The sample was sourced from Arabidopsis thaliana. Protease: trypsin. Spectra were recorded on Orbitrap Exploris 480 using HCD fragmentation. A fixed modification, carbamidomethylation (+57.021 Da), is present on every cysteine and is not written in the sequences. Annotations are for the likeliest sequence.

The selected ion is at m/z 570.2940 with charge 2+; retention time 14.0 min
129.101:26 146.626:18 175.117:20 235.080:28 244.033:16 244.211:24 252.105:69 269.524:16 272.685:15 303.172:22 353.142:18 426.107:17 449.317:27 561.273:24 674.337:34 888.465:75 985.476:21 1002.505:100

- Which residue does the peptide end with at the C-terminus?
  R (arginine).

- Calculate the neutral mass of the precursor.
  M = (m/z − 1.00728) × 2 = 1138.573 Da.

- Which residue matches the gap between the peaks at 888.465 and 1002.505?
  The residue matching the gap of 114.040 is asparagine (N), residue mass 114.043.

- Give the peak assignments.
  y1	175.117
y2	303.172
y5	674.337
y7	888.465
y8	1002.505
b2	252.105
y8-NH3	985.476
b2-NH3	235.080

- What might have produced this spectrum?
    HNTLLEEQR	firm

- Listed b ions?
  b2.